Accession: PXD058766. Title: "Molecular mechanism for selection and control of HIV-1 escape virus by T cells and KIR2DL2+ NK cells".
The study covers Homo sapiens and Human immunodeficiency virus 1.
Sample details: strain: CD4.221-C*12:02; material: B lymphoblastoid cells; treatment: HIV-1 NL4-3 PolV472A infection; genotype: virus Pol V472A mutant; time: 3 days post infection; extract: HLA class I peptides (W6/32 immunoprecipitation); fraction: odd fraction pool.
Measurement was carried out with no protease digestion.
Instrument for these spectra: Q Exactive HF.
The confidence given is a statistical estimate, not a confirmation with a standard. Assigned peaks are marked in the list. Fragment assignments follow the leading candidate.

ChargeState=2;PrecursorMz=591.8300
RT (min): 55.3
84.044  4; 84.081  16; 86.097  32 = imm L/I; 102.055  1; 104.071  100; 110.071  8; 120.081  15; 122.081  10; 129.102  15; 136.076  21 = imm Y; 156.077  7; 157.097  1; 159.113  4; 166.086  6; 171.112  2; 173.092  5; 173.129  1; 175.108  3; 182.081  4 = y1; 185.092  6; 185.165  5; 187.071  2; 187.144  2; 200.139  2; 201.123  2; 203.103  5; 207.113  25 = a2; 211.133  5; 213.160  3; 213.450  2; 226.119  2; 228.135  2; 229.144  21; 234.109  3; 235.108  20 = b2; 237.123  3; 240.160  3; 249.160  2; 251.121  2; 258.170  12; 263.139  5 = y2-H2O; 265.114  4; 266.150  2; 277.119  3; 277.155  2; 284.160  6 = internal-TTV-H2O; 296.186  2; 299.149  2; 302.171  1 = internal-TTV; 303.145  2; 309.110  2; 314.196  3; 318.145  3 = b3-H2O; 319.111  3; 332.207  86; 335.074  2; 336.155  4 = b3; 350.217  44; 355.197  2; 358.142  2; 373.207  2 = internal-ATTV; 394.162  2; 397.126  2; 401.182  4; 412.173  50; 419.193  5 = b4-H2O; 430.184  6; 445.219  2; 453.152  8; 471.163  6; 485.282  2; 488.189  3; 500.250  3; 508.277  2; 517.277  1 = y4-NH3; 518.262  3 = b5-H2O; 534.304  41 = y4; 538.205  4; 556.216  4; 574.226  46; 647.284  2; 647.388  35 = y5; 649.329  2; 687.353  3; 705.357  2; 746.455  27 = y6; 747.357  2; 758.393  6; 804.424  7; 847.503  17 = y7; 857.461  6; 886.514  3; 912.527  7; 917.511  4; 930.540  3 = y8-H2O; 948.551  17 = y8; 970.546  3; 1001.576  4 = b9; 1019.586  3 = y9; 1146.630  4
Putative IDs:
1) YATTVIPRVY (prob. 0.99)
PTMs: none; Chemical formula: C56H87N13O15; Precursor mass error: +0.8 ppm; Explained intensity: 31%; Cleavages seen: 7 of 9; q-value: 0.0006; From protein: Putative divalent cation/proton antiporter TMEM165 (TMEM165, Q9HC07); Residues: 149-158; Taxon: Homo sapiens; Measured neutral mass: 1181.645 Da; Order not shown by the fragments: P7-V9
Apparently also in the isolation window: KNLDFSVIVANKAAFH, charge 3, m/z 591.99; its peaks: 156.077 y1; 303.145 y2; 445.219 y4; 687.353 y6; 705.357 b6; 758.393 y7; 804.424 b7; 857.461 y8; 917.511 b8; 970.546 y9